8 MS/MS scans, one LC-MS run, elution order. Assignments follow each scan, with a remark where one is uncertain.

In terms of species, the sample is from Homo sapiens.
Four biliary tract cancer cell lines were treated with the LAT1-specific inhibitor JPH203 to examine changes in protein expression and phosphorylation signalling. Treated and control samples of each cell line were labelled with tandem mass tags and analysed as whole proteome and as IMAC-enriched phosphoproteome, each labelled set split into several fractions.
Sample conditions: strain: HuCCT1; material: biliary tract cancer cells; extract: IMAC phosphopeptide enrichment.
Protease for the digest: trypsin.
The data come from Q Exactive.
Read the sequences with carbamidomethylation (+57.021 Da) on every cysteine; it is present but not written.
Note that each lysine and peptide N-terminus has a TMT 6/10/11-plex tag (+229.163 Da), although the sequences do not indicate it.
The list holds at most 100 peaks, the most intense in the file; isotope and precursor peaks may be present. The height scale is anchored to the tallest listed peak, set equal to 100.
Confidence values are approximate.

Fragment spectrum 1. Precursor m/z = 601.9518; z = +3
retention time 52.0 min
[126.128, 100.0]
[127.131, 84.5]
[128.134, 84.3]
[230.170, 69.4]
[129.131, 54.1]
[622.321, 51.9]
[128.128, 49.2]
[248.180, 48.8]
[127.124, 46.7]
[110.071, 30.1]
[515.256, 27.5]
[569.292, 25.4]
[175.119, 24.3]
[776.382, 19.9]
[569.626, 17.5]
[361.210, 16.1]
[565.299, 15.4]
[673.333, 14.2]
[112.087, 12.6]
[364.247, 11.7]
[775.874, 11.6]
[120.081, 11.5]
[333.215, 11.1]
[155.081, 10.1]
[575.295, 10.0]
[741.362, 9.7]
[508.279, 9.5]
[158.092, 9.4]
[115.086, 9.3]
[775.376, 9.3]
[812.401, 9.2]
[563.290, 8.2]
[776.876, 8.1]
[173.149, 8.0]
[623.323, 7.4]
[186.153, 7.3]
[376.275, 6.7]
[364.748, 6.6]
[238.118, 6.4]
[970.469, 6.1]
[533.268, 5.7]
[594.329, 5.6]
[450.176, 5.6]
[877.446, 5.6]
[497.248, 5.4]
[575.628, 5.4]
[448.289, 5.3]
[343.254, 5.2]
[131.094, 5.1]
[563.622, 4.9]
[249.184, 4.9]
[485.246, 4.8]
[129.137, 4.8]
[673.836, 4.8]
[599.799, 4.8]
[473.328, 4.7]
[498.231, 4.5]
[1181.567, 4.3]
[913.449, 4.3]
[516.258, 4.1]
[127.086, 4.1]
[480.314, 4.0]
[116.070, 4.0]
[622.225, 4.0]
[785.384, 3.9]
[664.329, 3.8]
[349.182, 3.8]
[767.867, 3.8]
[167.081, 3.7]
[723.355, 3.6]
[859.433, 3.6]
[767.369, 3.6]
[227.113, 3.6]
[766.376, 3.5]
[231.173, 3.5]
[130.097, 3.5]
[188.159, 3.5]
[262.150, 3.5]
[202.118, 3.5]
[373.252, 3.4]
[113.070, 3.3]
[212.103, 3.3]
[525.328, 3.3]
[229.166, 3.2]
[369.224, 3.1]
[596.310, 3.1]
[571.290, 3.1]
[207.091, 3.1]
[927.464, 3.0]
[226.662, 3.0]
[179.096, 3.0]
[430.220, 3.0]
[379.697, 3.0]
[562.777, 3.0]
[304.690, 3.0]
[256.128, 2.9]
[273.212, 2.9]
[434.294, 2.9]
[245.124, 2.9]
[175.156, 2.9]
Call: MFGGPGTASRPS[+79.9663]SSR [70%]; MFGGPGTAS[+79.9663]RPSSSR [20%]
Too few site-determining ions to place the modification firmly.
Fragment annotation, assuming the first:
175.119	y1
262.150	y2
349.182	y3
361.210	b1
508.279	b2
565.299	b3
622.321	b4
877.446	b7
596.310	b10 2+
158.092	y1-NH3
245.124	y2-NH3
515.256	y5-H3PO4
379.697	y7-H3PO4 2+
571.290	y12-H3PO4 2+
599.799	y13-H3PO4 2+
673.333	y14-H3PO4 2+
859.433	b7-H2O
766.376	b14-H3PO4 2+
333.215	a1
594.329	a4
569.292	precursor-H3PO4 3+
212.103	int GGP
238.118	int PGT-H2O
256.128	int PGT
112.087	immonium R-NH3
120.081	immonium F
230.170	tag ion
126.128	tag reporter
127.124	tag reporter
127.131	tag reporter
128.128	tag reporter
128.134	tag reporter
129.131	tag reporter
129.137	tag reporter
231.173	tag ion isotope
516.258	y5-H3PO4 isotope
569.626	precursor-H3PO4 3+ isotope
623.323	b4 isotope
673.836	y14-H3PO4 2+ isotope

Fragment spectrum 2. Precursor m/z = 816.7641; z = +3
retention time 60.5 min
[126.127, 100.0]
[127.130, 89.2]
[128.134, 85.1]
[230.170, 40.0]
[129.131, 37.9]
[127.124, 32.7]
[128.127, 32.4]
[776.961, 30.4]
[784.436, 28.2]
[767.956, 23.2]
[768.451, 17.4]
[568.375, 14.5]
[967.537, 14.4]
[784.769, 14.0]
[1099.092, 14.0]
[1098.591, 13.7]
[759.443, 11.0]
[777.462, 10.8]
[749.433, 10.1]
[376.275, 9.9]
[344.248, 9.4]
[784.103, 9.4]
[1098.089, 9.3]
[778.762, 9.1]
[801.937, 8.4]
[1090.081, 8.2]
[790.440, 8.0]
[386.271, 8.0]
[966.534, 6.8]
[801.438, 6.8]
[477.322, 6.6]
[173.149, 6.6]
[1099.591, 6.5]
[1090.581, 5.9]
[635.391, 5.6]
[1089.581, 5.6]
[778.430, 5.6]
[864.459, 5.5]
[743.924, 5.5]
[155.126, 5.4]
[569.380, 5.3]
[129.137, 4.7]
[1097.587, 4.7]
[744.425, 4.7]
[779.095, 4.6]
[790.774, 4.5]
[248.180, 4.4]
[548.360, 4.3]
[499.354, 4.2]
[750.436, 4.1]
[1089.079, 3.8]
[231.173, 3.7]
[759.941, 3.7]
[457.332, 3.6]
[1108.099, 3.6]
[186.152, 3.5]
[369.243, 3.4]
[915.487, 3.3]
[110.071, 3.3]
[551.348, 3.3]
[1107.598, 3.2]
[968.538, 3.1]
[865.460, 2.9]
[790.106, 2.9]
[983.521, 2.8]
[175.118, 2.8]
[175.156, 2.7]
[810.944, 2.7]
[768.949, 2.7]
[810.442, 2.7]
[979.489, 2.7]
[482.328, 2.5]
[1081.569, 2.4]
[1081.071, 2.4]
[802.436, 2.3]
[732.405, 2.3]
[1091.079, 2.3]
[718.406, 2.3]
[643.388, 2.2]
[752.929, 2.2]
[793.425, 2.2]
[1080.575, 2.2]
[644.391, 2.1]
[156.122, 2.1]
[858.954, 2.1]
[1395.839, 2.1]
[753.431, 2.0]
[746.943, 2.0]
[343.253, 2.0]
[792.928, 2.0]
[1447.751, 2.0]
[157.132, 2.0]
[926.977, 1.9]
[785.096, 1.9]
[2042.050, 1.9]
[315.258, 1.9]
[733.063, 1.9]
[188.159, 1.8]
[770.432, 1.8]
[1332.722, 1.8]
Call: RLS[+79.9663]MSEVKDDNSATK [70%]; RLSMS[+79.9663]EVKDDNSATK [25%]
Too few site-determining ions to place the modification firmly.
Fragment annotation, assuming the first:
376.275	y1
477.322	y2
548.360	y3
635.391	y4
749.433	y5
864.459	y6
979.489	y7
718.406	y9 2+
386.271	b1
499.354	b2
732.405	y5-NH3
482.328	b2-NH3
568.375	b3-H3PO4
915.487	b6-H3PO4
743.924	b9-H3PO4 2+
801.438	b10-H3PO4 2+
784.103	precursor-H3PO4 3+
230.170	tag ion
126.127	tag reporter
127.124	tag reporter
127.130	tag reporter
128.127	tag reporter
128.134	tag reporter
129.131	tag reporter
129.137	tag reporter
231.173	tag ion isotope
569.380	b3-H3PO4 isotope
744.425	b9-H3PO4 2+ isotope
750.436	y5 isotope
801.937	b10-H3PO4 2+ isotope
802.436	b10-H3PO4 2+ 2nd isotope
865.460	y6 isotope

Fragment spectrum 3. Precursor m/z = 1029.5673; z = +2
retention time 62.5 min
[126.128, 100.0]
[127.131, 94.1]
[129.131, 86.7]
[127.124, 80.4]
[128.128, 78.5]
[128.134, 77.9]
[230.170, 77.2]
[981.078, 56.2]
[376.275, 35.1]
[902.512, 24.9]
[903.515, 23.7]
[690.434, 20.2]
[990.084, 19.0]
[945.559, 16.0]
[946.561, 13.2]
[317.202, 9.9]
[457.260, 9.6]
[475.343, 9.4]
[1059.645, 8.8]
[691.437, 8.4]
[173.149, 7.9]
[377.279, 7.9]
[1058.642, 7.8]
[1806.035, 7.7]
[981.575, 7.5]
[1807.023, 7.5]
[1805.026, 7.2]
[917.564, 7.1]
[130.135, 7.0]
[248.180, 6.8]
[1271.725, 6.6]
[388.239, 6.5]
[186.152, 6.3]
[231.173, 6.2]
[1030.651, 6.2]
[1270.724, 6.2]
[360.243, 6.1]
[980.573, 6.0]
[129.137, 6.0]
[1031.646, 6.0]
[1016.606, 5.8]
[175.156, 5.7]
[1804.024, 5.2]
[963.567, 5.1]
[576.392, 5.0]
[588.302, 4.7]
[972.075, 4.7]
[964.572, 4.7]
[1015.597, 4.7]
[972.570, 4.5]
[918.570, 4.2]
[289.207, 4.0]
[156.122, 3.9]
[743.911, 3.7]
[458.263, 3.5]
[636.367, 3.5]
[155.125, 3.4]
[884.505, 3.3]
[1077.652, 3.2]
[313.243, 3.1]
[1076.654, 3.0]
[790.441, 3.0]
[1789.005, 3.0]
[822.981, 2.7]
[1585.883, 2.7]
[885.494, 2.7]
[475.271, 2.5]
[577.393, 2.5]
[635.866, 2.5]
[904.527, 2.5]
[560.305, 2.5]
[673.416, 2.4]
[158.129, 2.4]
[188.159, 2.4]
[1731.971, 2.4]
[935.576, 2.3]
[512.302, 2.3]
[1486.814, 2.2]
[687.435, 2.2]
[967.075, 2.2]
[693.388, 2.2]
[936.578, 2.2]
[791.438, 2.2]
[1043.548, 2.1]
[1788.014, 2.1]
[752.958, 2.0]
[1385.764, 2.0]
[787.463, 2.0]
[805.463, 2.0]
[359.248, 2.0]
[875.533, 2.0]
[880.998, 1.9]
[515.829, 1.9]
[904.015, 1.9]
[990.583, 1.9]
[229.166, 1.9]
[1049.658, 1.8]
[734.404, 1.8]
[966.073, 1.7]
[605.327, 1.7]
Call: SAS[+79.9663]MKLPDNTVK [99%]
Fragment annotation:
376.275	y1
475.343	y2
576.392	y3
690.434	y4
805.463	y5
902.512	y6
1015.597	y7
317.202	b1
388.239	b2
359.248	y1-NH3
884.505	y6-H2O
885.494	y6-NH3
457.260	b3-H3PO4
588.302	b4-H3PO4
945.559	b5-H3PO4
1058.642	b6-H3PO4
1270.724	b8-H3PO4
635.866	b8-H3PO4 2+
289.207	a1
360.243	a2
980.573	precursor-H3PO4 2+
230.170	tag ion
126.128	tag reporter
127.124	tag reporter
127.131	tag reporter
128.128	tag reporter
128.134	tag reporter
129.131	tag reporter
129.137	tag reporter
130.135	tag reporter
231.173	tag ion isotope
377.279	y1 isotope
458.263	b3-H3PO4 isotope
577.393	y3 isotope
636.367	b8-H3PO4 2+ isotope
691.437	y4 isotope
903.515	y6 isotope
904.527	y6 2nd isotope
946.561	b5-H3PO4 isotope
1016.606	y7 isotope
1059.645	b6-H3PO4 isotope
1271.725	b8-H3PO4 isotope

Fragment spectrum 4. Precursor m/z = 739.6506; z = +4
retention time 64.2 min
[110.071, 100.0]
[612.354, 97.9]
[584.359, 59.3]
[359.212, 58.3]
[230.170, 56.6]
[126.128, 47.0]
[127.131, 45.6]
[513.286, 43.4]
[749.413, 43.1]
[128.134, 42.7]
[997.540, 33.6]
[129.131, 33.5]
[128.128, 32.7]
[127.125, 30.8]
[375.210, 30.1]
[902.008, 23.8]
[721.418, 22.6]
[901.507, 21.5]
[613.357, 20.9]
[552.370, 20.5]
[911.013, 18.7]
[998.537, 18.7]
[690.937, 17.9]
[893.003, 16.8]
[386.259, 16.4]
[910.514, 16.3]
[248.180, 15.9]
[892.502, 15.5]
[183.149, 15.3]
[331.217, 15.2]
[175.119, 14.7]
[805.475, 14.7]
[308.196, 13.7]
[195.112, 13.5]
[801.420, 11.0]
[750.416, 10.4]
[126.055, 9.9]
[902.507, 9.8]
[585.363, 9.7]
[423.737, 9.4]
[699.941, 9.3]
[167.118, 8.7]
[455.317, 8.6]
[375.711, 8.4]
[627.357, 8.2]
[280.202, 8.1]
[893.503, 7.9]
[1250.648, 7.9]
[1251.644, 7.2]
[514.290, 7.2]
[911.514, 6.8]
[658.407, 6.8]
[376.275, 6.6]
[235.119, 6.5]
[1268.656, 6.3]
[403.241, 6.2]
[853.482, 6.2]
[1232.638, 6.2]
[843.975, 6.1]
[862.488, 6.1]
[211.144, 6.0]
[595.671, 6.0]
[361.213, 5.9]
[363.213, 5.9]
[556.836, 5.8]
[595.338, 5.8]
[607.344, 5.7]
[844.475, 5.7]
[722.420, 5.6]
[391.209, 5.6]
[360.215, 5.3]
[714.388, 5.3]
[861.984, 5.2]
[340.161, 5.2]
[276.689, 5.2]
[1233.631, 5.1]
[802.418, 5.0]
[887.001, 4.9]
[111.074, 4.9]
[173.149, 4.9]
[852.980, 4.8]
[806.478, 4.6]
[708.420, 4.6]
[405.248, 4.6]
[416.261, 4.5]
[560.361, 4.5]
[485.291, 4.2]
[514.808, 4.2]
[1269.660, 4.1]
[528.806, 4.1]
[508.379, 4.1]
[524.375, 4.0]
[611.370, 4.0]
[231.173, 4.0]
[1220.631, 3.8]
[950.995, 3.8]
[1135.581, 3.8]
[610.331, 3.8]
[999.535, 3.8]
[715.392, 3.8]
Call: EPGVHPPIPPKPSS[+79.9663]PVSSPNQLR [90%]; EPGVHPPIPPKPS[+79.9663]SPVSSPNQLR [10%]
Too few site-determining ions to place the modification firmly.
Fragment annotation, assuming the first:
175.119	y1
416.261	y3
627.357	y5
714.388	y6
801.420	y7
997.540	y9
359.212	b1
513.286	b3
612.354	b4
749.413	b5
375.210	b5 2+
423.737	b6 2+
528.806	b8 2+
610.331	y5-NH3
852.980	y14-H3PO4 2+
901.507	y15-H3PO4 2+
331.217	a1
485.291	a3
584.359	a4
721.418	a5
167.118	int PP-CO
183.149	int PI-CO
195.112	int PP
211.144	int PI
235.119	int HP
308.196	int PPI
340.161	int PNQ
391.209	int PGVH
405.248	int PPIP
455.317	int PK
552.370	int PPK
110.071	immonium H
230.170	tag ion
126.128	tag reporter
127.125	tag reporter
127.131	tag reporter
128.128	tag reporter
128.134	tag reporter
129.131	tag reporter
111.074	immonium H isotope
231.173	tag ion isotope
360.215	b1 isotope
375.711	b5 2+ isotope
514.290	b3 isotope
585.363	a4 isotope
613.357	b4 isotope
715.392	y6 isotope
722.420	a5 isotope
750.416	b5 isotope
802.418	y7 isotope
853.482	y14-H3PO4 2+ isotope
902.008	y15-H3PO4 2+ isotope
902.507	y15-H3PO4 2+ 2nd isotope
998.537	y9 isotope
999.535	y9 2nd isotope

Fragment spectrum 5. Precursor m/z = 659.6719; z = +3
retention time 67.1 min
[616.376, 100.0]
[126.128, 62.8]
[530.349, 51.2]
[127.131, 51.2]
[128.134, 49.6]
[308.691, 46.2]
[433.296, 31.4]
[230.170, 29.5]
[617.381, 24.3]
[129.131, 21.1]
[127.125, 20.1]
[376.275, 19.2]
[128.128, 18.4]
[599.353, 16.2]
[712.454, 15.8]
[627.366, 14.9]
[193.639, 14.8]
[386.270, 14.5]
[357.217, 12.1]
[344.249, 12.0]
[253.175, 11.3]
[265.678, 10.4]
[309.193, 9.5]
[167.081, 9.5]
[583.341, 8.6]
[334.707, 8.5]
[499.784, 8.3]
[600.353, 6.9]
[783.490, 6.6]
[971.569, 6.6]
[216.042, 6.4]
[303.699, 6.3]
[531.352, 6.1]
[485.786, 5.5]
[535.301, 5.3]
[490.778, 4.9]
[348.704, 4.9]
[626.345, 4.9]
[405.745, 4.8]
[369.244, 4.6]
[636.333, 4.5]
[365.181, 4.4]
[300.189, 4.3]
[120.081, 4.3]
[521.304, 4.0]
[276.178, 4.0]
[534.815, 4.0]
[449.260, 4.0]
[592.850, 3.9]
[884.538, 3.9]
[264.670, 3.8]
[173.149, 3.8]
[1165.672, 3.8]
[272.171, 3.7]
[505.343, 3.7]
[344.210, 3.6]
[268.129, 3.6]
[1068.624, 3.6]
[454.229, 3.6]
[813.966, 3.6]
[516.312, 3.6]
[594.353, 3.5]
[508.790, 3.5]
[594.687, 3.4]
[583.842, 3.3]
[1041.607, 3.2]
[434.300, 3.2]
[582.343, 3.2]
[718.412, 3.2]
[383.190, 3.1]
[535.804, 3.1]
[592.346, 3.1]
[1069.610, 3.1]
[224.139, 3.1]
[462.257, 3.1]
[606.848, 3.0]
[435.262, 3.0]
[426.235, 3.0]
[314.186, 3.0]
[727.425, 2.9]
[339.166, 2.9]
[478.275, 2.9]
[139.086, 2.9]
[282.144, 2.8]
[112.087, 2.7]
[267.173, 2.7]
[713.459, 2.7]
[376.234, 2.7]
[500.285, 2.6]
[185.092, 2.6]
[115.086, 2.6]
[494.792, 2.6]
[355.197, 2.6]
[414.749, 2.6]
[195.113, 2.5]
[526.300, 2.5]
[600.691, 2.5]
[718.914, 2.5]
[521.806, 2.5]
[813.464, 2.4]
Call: RFT[+79.9663]PPSTALS[+79.9663]PGK [99%]
Fragment annotation:
376.275	y1
433.296	y2
530.349	y3
265.678	y3 2+
386.270	b1
193.639	b1 2+
267.173	b2 2+
300.189	y4-H3PO4 2+
712.454	y5-H3PO4
783.490	y6-H3PO4
884.538	y7-H3PO4
971.569	y8-H3PO4
1068.624	y9-H3PO4
534.815	y9-H3PO4 2+
1165.672	y10-H3PO4
583.341	y10-H3PO4 2+
516.312	b2-NH3
616.376	b3-H3PO4
308.691	b3-H3PO4 2+
357.217	b4-H3PO4 2+
405.745	b5-H3PO4 2+
449.260	b6-H3PO4 2+
499.784	b7-H3PO4 2+
535.301	b8-H3PO4 2+
505.343	a2
167.081	int PS-H2O
185.092	int PS
195.113	int PP
282.144	int PPS
383.190	int PPST
454.229	int PPSTA
112.087	immonium R-NH3
120.081	immonium F
230.170	tag ion
126.128	tag reporter
127.125	tag reporter
127.131	tag reporter
128.128	tag reporter
128.134	tag reporter
129.131	tag reporter
309.193	b3-H3PO4 2+ isotope
434.300	y2 isotope
500.285	b7-H3PO4 2+ isotope
531.352	y3 isotope
535.804	b8-H3PO4 2+ isotope
583.842	y10-H3PO4 2+ isotope
617.381	b3-H3PO4 isotope
713.459	y5-H3PO4 isotope

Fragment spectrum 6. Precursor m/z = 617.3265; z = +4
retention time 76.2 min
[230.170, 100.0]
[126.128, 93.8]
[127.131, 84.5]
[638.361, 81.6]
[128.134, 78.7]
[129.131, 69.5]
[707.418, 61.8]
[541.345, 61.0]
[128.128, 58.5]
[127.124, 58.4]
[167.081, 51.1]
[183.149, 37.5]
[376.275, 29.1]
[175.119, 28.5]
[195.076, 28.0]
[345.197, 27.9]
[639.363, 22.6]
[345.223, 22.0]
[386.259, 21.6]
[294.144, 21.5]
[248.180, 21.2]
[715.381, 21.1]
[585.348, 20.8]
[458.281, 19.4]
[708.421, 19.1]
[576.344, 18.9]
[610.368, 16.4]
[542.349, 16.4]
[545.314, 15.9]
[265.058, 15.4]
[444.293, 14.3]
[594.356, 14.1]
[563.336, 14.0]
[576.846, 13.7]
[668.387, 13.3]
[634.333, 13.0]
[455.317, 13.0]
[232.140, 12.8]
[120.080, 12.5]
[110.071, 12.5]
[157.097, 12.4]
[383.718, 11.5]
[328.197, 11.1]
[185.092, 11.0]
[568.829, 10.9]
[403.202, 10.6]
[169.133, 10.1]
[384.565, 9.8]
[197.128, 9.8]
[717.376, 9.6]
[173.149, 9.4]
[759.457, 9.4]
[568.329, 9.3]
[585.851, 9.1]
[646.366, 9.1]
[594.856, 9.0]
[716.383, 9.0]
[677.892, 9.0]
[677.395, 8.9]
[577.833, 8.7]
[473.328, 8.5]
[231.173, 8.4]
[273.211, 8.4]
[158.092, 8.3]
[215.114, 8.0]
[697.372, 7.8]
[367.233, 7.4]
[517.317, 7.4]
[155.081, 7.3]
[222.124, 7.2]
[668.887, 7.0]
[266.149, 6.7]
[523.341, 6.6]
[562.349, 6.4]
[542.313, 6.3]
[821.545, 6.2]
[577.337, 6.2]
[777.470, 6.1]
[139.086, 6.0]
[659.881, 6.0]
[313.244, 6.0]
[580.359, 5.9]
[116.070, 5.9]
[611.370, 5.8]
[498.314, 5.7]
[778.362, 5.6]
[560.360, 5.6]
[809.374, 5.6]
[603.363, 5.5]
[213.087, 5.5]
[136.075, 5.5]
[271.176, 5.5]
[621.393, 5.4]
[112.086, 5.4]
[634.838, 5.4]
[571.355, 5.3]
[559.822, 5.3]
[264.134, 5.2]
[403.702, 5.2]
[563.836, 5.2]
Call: DLSTSPKPS[+79.9663]PIPS[+79.9663]PVLGR [80%]; DLSTS[+79.9663]PKPSPIPS[+79.9663]PVLGR [15%]
Too few site-determining ions to place the modification firmly.
Fragment annotation, assuming the first:
175.119	y1
232.140	y2
345.223	y3
444.293	y4
541.345	y5
271.176	y5 2+
403.202	y7 2+
345.197	b1
458.281	b2
545.314	b3
646.366	b4
594.356	b7 2+
158.092	y1-NH3
215.114	y2-NH3
328.197	y3-NH3
610.368	y6-H3PO4
707.418	y7-H3PO4
715.381	b5-H2O
585.348	b7-H2O 2+
677.395	b9-H3PO4 2+
717.376	b9-H2O 2+
517.317	a3
367.233	int PVLG
542.349	int SPK
112.086	immonium R-NH3
230.170	tag ion
126.128	tag reporter
127.124	tag reporter
127.131	tag reporter
128.128	tag reporter
128.134	tag reporter
129.131	tag reporter
231.173	tag ion isotope
403.702	y7 2+ isotope
585.851	b7-H2O 2+ isotope
594.856	b7 2+ isotope
611.370	y6-H3PO4 isotope
677.892	b9-H3PO4 2+ isotope
708.421	y7-H3PO4 isotope
716.383	b5-H2O isotope

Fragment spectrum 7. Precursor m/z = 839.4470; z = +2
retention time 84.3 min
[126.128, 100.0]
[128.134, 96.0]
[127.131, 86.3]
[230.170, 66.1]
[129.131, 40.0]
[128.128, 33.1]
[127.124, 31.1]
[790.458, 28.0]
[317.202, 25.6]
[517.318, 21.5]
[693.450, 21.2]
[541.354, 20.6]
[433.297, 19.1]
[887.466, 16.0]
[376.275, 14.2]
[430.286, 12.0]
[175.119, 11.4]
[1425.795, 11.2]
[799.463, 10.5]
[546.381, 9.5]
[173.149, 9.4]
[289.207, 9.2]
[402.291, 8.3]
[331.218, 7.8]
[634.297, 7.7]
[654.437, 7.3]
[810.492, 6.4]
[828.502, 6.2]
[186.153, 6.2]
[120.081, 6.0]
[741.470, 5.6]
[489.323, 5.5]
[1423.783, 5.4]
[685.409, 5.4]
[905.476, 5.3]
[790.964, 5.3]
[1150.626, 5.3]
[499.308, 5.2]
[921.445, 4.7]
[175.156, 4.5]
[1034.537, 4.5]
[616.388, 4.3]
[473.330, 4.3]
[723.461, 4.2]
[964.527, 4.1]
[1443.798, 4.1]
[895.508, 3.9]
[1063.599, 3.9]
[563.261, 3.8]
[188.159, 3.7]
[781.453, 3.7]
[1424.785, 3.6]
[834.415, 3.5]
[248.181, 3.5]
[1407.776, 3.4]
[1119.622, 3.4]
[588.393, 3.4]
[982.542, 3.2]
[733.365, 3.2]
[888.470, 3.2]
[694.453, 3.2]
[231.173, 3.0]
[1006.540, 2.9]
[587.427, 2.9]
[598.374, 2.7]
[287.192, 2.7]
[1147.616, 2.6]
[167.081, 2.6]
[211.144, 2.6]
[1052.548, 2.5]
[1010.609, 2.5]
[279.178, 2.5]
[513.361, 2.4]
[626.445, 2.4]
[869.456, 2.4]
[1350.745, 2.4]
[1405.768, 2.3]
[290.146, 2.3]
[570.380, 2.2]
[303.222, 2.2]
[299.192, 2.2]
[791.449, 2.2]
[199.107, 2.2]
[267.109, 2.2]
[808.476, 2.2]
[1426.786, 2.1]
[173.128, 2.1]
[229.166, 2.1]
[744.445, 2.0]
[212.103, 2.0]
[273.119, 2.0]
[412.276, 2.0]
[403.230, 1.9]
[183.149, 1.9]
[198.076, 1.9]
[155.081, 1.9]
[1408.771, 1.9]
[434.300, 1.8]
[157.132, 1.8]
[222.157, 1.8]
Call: SLSVS[+79.9663]SDFLGK [98%]
Fragment annotation:
376.275	y1
433.297	y2
546.381	y3
693.450	y4
808.476	y5
895.508	y6
317.202	b1
430.286	b2
517.318	b3
616.388	b4
791.449	y5-NH3
964.527	y7-H3PO4
1063.599	y8-H3PO4
1150.626	y9-H3PO4
412.276	b2-H2O
499.308	b3-H2O
598.374	b4-H2O
685.409	b5-H3PO4
887.466	b7-H3PO4
1034.537	b8-H3PO4
1147.616	b9-H3PO4
289.207	a1
402.291	a2
489.323	a3
588.393	a4
790.458	precursor-H3PO4 2+
120.081	immonium F
230.170	tag ion
126.128	tag reporter
127.124	tag reporter
127.131	tag reporter
128.128	tag reporter
128.134	tag reporter
129.131	tag reporter
231.173	tag ion isotope
434.300	y2 isotope
694.453	y4 isotope
790.964	precursor-H3PO4 2+ isotope
888.470	b7-H3PO4 isotope

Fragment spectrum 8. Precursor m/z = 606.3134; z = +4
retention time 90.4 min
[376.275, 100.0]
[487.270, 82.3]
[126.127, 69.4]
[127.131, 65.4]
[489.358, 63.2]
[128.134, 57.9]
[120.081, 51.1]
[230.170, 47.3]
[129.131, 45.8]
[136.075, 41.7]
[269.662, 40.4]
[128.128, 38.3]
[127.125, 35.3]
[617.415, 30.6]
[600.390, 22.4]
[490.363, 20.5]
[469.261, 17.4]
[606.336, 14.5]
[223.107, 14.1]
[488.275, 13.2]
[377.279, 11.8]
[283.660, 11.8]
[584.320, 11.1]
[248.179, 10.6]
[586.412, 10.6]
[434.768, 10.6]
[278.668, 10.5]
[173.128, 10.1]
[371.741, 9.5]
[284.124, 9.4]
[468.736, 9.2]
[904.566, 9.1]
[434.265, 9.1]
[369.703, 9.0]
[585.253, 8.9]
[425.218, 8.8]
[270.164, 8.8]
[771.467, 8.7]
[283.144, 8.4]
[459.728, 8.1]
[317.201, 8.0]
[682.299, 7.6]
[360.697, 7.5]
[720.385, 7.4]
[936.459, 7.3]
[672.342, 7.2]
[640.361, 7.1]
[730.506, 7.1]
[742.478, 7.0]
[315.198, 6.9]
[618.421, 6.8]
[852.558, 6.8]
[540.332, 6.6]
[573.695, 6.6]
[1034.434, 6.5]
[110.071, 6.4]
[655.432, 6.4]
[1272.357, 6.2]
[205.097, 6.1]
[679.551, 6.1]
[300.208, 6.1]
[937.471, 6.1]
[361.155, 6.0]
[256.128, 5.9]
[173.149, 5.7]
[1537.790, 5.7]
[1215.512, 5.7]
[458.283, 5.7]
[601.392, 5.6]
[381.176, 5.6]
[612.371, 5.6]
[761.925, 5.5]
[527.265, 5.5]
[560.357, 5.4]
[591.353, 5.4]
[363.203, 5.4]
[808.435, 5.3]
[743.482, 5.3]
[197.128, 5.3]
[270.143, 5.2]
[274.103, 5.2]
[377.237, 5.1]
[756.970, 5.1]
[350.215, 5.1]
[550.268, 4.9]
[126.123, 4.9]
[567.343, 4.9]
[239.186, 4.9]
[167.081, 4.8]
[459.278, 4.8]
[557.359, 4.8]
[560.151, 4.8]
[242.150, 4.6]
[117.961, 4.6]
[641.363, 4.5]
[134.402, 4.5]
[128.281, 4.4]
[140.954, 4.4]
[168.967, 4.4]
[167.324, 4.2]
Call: SST[+79.9663]PPGESYFGVSSLQLK [55%]; SS[+79.9663]TPPGESYFGVSSLQLK [40%]
Too few site-determining ions to place the modification firmly.
Fragment annotation, assuming the first:
376.275	y1
489.358	y2
617.415	y3
730.506	y4
904.566	y6
527.265	y17 4+
317.201	b1
585.253	b3
682.299	b4
1215.512	b9
600.390	y3-NH3
487.270	b3-H3PO4
584.320	b4-H3PO4
1034.434	b8-H2O
205.097	int FG
242.150	int LQ
274.103	int GES
284.124	int PGE
381.176	int PPGE
120.081	immonium F
136.075	immonium Y
230.170	tag ion
126.123	tag reporter
126.127	tag reporter
127.125	tag reporter
127.131	tag reporter
128.128	tag reporter
128.134	tag reporter
129.131	tag reporter
377.279	y1 isotope
488.275	b3-H3PO4 isotope
490.363	y2 isotope
601.392	y3-NH3 isotope
618.421	y3 isotope